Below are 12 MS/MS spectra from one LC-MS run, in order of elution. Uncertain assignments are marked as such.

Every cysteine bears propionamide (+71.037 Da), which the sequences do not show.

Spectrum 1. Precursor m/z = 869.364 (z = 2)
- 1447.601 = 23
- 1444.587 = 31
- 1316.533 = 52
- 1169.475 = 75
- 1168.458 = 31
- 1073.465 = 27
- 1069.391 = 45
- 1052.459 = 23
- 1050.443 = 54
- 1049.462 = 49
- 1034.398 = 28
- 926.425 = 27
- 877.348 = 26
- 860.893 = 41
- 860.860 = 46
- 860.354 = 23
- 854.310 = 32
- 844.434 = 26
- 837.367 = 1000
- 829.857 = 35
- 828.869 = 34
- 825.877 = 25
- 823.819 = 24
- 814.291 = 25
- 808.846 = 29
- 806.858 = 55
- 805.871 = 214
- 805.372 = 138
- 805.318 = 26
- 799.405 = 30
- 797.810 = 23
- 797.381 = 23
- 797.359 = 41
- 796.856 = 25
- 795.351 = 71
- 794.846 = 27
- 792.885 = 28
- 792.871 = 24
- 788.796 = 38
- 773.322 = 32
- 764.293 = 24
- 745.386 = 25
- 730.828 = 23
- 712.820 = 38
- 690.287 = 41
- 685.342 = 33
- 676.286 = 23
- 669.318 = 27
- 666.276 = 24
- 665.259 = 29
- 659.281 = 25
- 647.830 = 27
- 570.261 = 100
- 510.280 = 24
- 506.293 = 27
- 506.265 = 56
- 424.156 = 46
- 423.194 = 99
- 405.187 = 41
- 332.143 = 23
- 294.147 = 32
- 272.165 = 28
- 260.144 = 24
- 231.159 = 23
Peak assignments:
- y2, 294.147
- y3, 423.194
- y4, 570.261
- y5, 669.318
- y6, 797.381
- y7, 926.425
- y12²⁺, 805.318
- b2, 260.144
- b8, 1069.391
- b9, 1168.458
- b11, 1444.587
- y3-H2O, 405.187
- y9-NH3, 1169.475
- y10-H2O²⁺, 666.276
- p-H2O²⁺, 860.354
- p-NH3²⁺, 860.860
Top hit: KMEM[Dioxidation]EMEQVFEM[Oxidation]K (confidence 45%); else KMEMEM[Dioxidation]EQVFEM[Oxidation]K (confidence 30%); else KM[Dioxidation]EMEMEQVFEM[Oxidation]K (confidence 10%)
Same sequence; the site is what is uncertain.
Neutral mass: 1736.713 Da

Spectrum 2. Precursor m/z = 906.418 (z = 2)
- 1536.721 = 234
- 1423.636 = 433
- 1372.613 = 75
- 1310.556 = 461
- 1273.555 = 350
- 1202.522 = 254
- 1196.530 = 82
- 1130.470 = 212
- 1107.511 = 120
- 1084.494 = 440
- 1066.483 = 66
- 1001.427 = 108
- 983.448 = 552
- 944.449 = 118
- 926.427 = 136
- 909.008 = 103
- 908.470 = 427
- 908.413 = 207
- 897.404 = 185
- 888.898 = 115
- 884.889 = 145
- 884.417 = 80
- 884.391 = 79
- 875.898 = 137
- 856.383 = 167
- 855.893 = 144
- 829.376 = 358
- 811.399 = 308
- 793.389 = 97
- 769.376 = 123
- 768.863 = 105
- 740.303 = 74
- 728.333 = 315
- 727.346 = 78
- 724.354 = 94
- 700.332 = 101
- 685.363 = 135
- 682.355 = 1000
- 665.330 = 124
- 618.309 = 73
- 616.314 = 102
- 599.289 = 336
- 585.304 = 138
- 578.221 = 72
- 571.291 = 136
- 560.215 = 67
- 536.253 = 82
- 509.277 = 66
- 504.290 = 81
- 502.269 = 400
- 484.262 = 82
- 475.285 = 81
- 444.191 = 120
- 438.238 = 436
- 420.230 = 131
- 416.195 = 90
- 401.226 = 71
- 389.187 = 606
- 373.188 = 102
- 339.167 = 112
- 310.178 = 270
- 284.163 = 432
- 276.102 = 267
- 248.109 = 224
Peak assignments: none
Top hit: no reliable match
Neutral mass: 1810.821 Da

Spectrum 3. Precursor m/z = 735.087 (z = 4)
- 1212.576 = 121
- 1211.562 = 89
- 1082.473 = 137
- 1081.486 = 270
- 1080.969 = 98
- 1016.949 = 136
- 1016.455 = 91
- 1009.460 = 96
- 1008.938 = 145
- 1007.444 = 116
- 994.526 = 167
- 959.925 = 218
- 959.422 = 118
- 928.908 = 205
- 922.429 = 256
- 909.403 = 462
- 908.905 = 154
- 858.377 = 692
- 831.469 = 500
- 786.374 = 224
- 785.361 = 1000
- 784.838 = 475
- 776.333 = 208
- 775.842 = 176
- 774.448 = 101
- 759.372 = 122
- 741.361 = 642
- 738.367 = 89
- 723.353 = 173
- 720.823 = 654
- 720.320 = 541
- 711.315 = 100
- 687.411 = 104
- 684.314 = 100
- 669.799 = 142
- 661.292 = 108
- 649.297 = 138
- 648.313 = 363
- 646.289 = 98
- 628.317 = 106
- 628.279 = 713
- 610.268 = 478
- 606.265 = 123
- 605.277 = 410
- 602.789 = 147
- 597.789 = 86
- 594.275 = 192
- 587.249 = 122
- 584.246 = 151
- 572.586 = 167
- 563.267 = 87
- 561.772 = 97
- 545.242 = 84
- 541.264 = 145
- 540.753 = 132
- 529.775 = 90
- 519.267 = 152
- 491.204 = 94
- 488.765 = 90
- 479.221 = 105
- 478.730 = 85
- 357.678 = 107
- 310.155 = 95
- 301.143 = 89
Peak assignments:
- y4, 519.267
- y5, 648.313
- y6, 785.361
- y7, 922.429
- y8, 1009.460
- y9²⁺, 540.753
- y10²⁺, 605.277
- y11²⁺, 669.799
- y12²⁺, 720.320
- y13²⁺, 784.838
- y14²⁺, 858.377
- y14³⁺, 572.586
- y15²⁺, 908.905
- y15³⁺, 606.265
- y16²⁺, 959.422
- y17²⁺, 1016.455
- b5, 545.242
- b6, 646.289
- b7, 759.372
- y11-NH3²⁺, 661.292
- y12-H2O²⁺, 711.315
- y13-H2O²⁺, 775.842
- y13-NH3²⁺, 776.333
- y17-H2O²⁺, 1007.444
- y18-H2O²⁺, 1080.969
- y18-NH3²⁺, 1081.486
- b6-H2O, 628.279
- b7-H2O, 741.361
- y12²⁺ iso1, 720.823
- y16²⁺ iso1, 959.925
- y17²⁺ iso1, 1016.949
Top hit: ST[Dehydrated]LM[Oxidation]NTLFNTTFETEEASHHEACVR (confidence 40%); else S[Dehydrated]TLM[Oxidation]NTLFNTTFETEEASHHEACVR (confidence 30%); else STLM[Oxidation]NT[Dehydrated]LFNTTFETEEASHHEACVR (confidence 20%)
Same sequence; the site is what is uncertain.
Neutral mass: 2936.319 Da

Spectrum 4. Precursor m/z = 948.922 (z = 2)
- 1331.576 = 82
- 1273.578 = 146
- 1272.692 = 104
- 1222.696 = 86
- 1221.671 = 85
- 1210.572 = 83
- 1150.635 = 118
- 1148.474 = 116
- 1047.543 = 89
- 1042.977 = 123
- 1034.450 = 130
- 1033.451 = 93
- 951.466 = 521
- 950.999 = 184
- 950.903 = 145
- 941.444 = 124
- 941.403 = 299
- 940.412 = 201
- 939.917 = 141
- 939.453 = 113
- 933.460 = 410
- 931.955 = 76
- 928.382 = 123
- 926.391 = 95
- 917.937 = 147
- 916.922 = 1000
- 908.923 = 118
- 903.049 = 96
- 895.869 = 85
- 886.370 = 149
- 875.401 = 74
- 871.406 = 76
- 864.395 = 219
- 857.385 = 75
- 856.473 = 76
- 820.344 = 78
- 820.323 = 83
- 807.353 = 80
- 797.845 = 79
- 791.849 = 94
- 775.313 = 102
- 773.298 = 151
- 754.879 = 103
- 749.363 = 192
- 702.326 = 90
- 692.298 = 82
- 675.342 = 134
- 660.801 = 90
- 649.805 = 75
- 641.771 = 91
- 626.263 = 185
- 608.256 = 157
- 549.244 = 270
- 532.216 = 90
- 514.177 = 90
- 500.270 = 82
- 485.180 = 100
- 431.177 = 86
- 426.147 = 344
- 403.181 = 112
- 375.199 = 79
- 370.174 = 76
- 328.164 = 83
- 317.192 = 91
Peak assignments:
- y3, 375.199
- y4, 549.244
- y6, 749.363
- y7, 864.395
- b3, 426.147
- b5, 626.263
- b6, 773.298
- b7, 886.370
- b8, 1033.451
- b9, 1148.474
- y4-NH3, 532.216
- b5-H2O, 608.256
- p-CH4SO²⁺, 916.922
- p-H2O²⁺, 939.917
- p-NH3²⁺, 940.412
Top hit: [Formyl]-MHESLM[Oxidation]LFDSICNNK (confidence 85%)
Calculated mass: 1895.8216 Da
Intensity explained: 37%
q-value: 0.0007
Neutral mass: 1895.829 Da
Residues the ladder does not order: M1-E3, S4-L5, S10-I11, N13-K15

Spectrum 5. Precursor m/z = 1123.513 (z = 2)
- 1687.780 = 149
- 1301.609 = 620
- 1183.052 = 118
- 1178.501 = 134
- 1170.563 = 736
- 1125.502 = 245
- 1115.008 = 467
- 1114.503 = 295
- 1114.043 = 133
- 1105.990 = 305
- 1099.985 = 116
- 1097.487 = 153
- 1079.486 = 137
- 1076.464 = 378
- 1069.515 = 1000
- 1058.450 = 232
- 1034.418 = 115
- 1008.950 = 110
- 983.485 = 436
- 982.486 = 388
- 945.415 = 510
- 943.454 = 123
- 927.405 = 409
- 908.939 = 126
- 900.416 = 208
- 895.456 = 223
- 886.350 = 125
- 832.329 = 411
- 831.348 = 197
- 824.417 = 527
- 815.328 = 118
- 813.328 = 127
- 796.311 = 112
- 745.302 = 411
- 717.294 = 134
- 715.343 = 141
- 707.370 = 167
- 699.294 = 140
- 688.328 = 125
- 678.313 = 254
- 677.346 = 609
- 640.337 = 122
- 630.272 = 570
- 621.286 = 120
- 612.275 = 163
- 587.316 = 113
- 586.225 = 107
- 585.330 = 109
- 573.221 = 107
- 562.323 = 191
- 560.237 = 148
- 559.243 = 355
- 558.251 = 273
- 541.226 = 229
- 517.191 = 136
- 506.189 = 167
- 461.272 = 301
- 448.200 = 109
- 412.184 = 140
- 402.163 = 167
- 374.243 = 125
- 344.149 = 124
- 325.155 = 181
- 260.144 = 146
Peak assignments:
- y3, 374.243
- y4, 461.272
- y5, 562.323
- y6, 677.346
- y7, 824.417
- y8, 895.456
- y9, 982.486
- y10, 1069.515
- y11, 1170.563
- y12, 1301.609
- y16, 1687.780
- b3, 344.149
- b5, 559.243
- b6, 630.272
- b7, 745.302
- b8, 832.329
- b9, 945.415
- b10, 1076.464
- b5-H2O, 541.226
- b6-H2O, 612.275
- b9-H2O, 927.405
- b10-H2O, 1058.450
- p-H2O²⁺, 1114.503
- p-NH3²⁺, 1115.008
- internal N[Deamidated]SQA, 402.163
- y9 iso1, 983.485
Top hit: DLN[Deamidated]SQADSLMTSSAFDTSQVK (confidence 60%); else DLNSQ[Deamidated]ADSLMTSSAFDTSQVK (confidence 35%)
Same sequence; the site is what is uncertain.
Neutral mass: 2245.011 Da

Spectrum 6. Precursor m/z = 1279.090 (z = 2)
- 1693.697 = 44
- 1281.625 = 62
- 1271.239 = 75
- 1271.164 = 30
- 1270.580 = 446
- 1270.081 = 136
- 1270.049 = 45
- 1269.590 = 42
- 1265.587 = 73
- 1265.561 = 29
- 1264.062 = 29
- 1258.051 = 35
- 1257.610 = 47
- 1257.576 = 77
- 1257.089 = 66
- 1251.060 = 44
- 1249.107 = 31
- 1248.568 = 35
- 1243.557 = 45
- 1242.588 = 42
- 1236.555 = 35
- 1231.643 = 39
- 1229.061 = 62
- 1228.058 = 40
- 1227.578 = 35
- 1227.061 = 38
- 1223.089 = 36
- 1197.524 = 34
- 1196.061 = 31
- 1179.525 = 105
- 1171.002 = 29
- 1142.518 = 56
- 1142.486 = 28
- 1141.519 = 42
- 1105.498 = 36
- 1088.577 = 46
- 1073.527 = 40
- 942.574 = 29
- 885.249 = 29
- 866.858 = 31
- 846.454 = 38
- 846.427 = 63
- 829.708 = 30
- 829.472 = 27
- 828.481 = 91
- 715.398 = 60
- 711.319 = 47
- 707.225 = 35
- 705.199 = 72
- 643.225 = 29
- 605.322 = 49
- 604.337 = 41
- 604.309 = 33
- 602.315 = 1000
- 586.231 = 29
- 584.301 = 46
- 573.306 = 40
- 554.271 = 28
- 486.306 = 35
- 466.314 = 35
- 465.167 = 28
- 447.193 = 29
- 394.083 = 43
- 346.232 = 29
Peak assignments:
- y6, 602.315
- y7, 715.398
- y8, 828.481
- y21²⁺, 1179.525
- y22²⁺, 1243.557
- b8, 846.427
- b10, 1088.577
- b21²⁺, 1141.519
- y6-H2O, 584.301
- y21-NH3²⁺, 1171.002
- b22-NH3²⁺, 1197.524
- p-H2O²⁺, 1270.081
- p-NH3²⁺, 1270.580
Top hit: AKPYEGSILEADCDILIPAASEK with an iron(III) ion in place of three protons (+52.911 Da) (unlocalised) (confidence 35%)
Neutral mass: 2556.165 Da

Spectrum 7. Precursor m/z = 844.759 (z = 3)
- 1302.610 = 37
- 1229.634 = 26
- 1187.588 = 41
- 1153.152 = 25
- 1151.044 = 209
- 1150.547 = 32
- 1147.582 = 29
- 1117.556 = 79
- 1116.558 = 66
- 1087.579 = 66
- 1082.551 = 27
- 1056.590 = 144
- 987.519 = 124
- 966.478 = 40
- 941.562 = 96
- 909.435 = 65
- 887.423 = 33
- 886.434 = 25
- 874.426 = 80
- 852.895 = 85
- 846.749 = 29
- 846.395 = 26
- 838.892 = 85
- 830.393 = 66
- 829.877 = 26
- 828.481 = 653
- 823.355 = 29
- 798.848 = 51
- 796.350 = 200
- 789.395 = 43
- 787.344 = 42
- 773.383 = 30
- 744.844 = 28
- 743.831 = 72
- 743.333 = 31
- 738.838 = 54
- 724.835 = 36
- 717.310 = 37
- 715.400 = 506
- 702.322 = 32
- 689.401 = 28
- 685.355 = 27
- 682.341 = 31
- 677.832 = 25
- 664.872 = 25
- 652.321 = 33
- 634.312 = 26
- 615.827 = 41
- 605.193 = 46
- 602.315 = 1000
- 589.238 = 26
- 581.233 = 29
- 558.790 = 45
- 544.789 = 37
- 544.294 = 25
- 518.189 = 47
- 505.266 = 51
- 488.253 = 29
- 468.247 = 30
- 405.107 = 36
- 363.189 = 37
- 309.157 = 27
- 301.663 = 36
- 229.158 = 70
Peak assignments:
- y3, 363.189
- y5, 505.266
- y6, 602.315
- y6²⁺, 301.663
- y7, 715.400
- y8, 828.481
- y9, 941.562
- y10, 1056.590
- y11²⁺, 615.827
- y14²⁺, 773.383
- b4, 488.253
- b8, 874.426
- b9, 987.519
- b10, 1116.558
- b10²⁺, 558.790
- b11, 1187.588
- b12, 1302.610
- b13²⁺, 738.838
- b14²⁺, 796.350
- b15²⁺, 852.895
- b16²⁺, 909.435
- b7-H2O, 743.333
- b14-H2O²⁺, 787.344
- internal DCD, 405.107
- internal DCDI, 518.189
- b10 iso1, 1117.556
Top hit: [Formyl]-AKPYEGSILEADCDILIPAASEK (confidence 60%); else AKPYEGS[Formyl]ILEADCDILIPAASEK (confidence 20%)
Same sequence; the site is what is uncertain.
Neutral mass: 2531.255 Da

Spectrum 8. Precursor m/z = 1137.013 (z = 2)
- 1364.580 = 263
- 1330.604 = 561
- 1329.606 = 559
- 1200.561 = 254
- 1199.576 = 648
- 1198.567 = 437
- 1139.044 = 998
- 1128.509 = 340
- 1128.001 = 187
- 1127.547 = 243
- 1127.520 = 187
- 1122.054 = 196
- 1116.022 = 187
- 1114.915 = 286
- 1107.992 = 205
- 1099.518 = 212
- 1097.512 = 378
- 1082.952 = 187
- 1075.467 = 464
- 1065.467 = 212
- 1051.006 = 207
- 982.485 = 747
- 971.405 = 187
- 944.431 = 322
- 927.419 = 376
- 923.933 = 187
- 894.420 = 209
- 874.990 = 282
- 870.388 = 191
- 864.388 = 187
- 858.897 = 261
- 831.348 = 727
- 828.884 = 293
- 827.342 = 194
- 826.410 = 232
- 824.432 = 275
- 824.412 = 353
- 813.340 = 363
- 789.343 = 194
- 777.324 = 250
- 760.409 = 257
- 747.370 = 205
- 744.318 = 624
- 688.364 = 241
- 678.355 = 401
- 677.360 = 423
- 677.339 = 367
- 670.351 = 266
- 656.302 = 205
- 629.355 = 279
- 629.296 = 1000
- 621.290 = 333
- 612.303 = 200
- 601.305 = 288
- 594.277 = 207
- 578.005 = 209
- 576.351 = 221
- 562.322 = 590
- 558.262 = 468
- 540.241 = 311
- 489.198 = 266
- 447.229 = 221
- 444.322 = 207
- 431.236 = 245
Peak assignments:
- y5, 562.322
- y6, 677.339
- y7, 824.412
- y9, 982.485
- y10, 1097.512
- y11, 1198.567
- y12, 1329.606
- b5, 558.262
- b6, 629.296
- b7, 744.318
- b8, 831.348
- b9, 944.431
- b10, 1075.467
- y12-H2O²⁺, 656.302
- b5-H2O, 540.241
- b8-H2O, 813.340
- b9-NH3, 927.419
- p-H2O²⁺, 1128.001
- p-NH3²⁺, 1128.509
- y12 iso1, 1330.604
Top hit: DLNSQADSLMTS[Formyl]SAFDTSQVK (confidence 90%)
Calculated mass: 2272.0165 Da
Intensity explained: 45%
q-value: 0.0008
Neutral mass: 2272.011 Da
Residues the ladder does not order: D1-Q5, S13-A14, T17-K21

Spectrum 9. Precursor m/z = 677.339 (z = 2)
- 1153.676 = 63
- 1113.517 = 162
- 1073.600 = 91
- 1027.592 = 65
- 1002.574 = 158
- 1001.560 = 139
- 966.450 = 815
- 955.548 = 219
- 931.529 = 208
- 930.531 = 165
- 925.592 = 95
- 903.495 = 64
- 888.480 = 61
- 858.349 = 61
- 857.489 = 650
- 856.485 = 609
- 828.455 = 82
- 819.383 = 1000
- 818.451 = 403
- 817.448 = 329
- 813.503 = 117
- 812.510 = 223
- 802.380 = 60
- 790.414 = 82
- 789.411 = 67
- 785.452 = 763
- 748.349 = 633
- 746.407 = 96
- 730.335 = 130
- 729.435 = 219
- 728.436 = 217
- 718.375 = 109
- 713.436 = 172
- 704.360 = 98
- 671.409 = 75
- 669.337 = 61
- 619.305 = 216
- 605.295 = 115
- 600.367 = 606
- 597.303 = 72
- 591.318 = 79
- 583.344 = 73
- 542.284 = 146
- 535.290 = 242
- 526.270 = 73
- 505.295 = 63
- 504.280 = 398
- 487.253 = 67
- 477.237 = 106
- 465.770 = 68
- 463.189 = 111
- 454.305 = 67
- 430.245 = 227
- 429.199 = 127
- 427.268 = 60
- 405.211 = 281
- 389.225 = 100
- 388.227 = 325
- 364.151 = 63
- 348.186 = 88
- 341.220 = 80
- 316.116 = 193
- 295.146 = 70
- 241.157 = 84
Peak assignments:
- y3, 348.186
- y4, 405.211
- y5, 504.280
- y6, 619.305
- y7, 748.349
- y8, 819.383
- y9, 966.450
- y10, 1113.517
- b2, 241.157
- b3, 388.227
- b4, 535.290
- y5-NH3, 487.253
- y7-H2O, 730.335
- internal AED, 316.116
Top hit: [Formyl]-LVFFAEDVGSNK (confidence 90%)
Calculated mass: 1352.6612 Da
Intensity explained: 36%
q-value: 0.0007
Neutral mass: 1352.663 Da
Residues the ladder does not order: L1-V2, S10-K12

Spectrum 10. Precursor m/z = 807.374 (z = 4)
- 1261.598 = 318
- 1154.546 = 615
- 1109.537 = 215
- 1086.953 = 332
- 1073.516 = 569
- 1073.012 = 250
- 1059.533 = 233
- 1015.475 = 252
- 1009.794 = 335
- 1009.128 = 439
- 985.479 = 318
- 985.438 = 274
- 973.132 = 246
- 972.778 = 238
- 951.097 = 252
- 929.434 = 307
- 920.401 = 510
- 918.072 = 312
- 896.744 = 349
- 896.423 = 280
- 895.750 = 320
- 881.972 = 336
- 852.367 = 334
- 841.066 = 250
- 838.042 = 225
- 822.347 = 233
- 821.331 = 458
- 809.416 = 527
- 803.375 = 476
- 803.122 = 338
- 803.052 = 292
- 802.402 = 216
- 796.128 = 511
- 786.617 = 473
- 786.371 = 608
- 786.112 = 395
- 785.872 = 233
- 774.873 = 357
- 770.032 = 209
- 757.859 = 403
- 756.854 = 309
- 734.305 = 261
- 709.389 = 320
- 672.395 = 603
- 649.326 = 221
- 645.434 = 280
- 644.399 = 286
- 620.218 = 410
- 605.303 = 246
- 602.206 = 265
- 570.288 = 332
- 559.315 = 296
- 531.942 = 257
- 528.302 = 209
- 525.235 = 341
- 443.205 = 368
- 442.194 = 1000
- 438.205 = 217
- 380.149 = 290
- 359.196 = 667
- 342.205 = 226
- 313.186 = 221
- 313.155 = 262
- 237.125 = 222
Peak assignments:
- y3, 359.196
- y5, 559.315
- y6, 672.395
- y9²⁺, 528.302
- y17²⁺, 985.479
- y21³⁺, 841.066
- b3, 313.155
- b4, 442.194
- b7, 821.331
- b8, 920.401
- b21³⁺, 852.367
- b5-H2O, 525.235
- p-NH3⁴⁺, 803.122
- internal TYD, 380.149
- internal PQETYD, 734.305
- p-NH3⁴⁺ iso1, 803.375
Top hit: SPQETYDVYCYVDHLDGDVFHLTVPS[Formyl]K (confidence 40%)
Neutral mass: 3225.467 Da

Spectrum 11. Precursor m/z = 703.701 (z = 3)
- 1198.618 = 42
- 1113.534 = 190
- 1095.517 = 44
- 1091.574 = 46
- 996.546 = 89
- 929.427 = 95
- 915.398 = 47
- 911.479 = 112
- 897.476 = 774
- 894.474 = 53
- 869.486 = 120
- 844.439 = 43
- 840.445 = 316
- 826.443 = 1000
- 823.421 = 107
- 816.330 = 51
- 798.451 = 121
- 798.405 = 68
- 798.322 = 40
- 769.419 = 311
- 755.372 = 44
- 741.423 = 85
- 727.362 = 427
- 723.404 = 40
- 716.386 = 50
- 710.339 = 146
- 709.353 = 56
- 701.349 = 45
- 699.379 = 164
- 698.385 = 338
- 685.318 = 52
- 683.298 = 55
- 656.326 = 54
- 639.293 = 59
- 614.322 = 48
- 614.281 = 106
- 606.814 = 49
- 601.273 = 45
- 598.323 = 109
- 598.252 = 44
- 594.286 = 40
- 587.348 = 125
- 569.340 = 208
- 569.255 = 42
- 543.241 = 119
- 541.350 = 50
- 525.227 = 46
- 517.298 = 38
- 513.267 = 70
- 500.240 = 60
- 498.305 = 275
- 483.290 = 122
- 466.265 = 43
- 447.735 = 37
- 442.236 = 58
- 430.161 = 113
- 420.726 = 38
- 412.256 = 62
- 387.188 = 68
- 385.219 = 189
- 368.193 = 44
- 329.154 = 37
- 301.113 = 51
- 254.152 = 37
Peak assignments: none
Top hit: unassigned
Neutral mass: 2108.081 Da

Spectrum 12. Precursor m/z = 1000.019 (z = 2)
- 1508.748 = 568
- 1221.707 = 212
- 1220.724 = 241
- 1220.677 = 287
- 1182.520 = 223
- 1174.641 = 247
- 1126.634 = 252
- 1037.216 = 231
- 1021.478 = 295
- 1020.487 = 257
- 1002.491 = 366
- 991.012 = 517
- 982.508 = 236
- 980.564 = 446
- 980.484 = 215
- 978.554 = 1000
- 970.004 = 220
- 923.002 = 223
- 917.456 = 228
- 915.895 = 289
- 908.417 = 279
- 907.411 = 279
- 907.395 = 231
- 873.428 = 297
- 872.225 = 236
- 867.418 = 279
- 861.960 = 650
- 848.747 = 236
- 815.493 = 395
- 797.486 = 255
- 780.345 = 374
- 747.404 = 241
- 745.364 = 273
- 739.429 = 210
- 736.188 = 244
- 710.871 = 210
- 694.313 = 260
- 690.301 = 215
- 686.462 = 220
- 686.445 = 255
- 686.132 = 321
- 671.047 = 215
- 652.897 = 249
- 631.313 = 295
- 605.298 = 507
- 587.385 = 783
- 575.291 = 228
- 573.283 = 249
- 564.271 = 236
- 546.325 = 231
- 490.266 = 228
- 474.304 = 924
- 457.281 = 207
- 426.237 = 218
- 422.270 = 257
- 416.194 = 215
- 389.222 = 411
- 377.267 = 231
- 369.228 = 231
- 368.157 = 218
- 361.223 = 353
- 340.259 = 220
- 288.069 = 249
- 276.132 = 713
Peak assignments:
- y4, 474.304
- y5, 587.385
- y6, 686.462
- y7, 815.493
- y8, 978.554
- y9²⁺, 546.325
- y12, 1508.748
- y14²⁺, 861.960
- b2, 276.132
- b3, 389.222
- b4, 490.266
- b5, 605.298
- b7, 907.395
- b8, 1020.487
- y4-NH3, 457.281
- y7-H2O, 797.486
- y15-NH3²⁺, 917.456
- b8-H2O, 1002.491
- a3, 361.223
- p-NH3²⁺, 991.012
- internal CQI, 416.194
Top hit: FQLTDCQIYEVLSVIR with an M+1 precursor (confidence 80%); else FQLTDCQ[Deamidated]IYEVLSVIR (confidence 5%)
The 1 Da shift has two readings: isotope or deamidation.
Neutral mass: 1998.023 Da (M+1 peak)

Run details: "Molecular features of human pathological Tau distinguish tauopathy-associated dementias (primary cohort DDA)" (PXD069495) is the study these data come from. The sample analysed here came from Homo sapiens. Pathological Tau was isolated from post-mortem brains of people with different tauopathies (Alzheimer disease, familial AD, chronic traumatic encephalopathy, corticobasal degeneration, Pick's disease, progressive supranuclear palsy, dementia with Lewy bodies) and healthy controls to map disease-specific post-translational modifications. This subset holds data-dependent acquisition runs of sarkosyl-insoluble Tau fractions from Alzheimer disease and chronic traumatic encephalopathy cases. Conditions of this sample: material: cerebral cortex; clinical group: chronic traumatic encephalopathy; extract: sarkosyl-insoluble fraction. Digest: trypsin. Acquired on timsTOF Pro.